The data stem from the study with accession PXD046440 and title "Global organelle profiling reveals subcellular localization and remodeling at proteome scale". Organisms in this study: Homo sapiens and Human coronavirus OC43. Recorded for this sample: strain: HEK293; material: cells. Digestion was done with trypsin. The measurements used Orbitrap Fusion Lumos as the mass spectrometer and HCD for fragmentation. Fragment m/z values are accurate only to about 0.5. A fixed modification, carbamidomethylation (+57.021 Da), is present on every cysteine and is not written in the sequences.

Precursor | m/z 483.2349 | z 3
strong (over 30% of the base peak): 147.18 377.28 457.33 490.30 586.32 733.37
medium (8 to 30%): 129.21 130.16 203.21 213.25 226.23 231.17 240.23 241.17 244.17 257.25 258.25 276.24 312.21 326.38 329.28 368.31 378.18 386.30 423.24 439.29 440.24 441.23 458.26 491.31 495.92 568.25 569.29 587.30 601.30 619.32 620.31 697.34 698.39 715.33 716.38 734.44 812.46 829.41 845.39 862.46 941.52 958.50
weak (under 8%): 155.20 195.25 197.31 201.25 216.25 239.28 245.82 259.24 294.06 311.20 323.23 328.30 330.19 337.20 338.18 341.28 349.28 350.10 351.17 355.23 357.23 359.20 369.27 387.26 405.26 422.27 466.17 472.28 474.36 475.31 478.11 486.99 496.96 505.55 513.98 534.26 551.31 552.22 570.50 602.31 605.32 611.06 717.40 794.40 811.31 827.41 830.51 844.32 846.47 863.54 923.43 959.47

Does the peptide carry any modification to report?
Negative.

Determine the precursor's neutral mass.
Applying (m/z − 1.00728) × 3 yields 1446.683 Da.

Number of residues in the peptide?
Residues: 12.

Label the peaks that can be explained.
129.21 -> b2²⁺ or y1-H2O, 130.16 -> y1-NH3, 147.18 -> y1, 257.25 -> b2, 276.24 -> y2, 359.20 -> y3-H2O, 368.31 -> b3-H2O, 377.28 -> y3, 378.18 -> y3 M+1, 386.30 -> b3, 387.26 -> b3 M+1, 439.29 -> b4-H2O, 440.24 -> b4-NH3, 457.33 -> b4, 458.26 -> b4 M+1, 472.28 -> y4-H2O, 490.30 -> y4, 491.31 -> y4 M+1, 569.29 -> b5-NH3, 586.32 -> b5, 587.30 -> b5 M+1, 619.32 -> y5, 620.31 -> y5 M+1, 697.34 -> b6-H2O, 715.33 -> b6, 733.37 -> y6, 734.44 -> y6 M+1, 829.41 -> b7, 830.51 -> b7 M+1, 845.39 -> y7-NH3, 846.47 -> y7-NH3 M+1, 862.46 -> y7, 863.54 -> y7 M+1, 958.50 -> b8, 959.47 -> b8 M+1

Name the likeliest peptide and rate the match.
KQEAEENEITEK 99%

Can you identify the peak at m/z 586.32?
The ion observed at m/z 586.32 is b5. It represents the first 5 residues (KQEAE), charge 1+.

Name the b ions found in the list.
b2, b3, b4, b5, b6, b7 and b8.

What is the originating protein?
Ubiquitin carboxyl-terminal hydrolase 8 (USP8, P40818, Homo sapiens), residues 506 to 517.

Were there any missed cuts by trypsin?
n = 1; after K1.